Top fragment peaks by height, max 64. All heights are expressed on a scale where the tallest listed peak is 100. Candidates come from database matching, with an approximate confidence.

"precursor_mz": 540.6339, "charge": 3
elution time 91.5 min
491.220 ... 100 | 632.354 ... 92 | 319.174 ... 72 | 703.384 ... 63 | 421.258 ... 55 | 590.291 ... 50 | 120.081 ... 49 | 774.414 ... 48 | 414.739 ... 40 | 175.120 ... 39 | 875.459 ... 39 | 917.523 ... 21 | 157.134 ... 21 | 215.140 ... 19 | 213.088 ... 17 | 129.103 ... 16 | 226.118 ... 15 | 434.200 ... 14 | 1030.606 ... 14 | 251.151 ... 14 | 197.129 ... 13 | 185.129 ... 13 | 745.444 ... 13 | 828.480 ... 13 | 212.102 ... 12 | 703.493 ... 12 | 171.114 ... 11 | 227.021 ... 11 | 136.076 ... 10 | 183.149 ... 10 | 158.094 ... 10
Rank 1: HLGLPNITALVGDGSR (prob. 99%)
Elemental formula: C70H118N22O22 | Cleavages seen: 11 of 15 | From protein: Protein-L-isoaspartate O-methyltransferase (pcm, A1B5M0) | Organism: Paracoccus denitrificans
Assignments:
AL-CO internal: 157.134
y1-NH3: 158.094
LG internal: 171.114
y1: 175.120
AL internal: 185.129
IT-H2O internal: 197.129
PN internal: 212.102
IT internal: 215.140
b2: 251.151
y3: 319.174
b8-H2O(2+): 414.739
b4: 421.258
y4: 434.200
y5: 491.220
y6: 590.291
b6: 632.354
y7: 703.384
b7: 745.444
y8: 774.414
b8-H2O: 828.480
y9: 875.459
b9: 917.523
b10: 1030.606

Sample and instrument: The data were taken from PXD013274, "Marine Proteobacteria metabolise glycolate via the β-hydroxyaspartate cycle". Sample: Paracoccus denitrificans PD1222. The sample: strain: PD1222; material: cells; time: mid-exponential phase; extract: SDS lysate, tryptic peptides (SP3). Digested with trypsin. Measured on Q Exactive.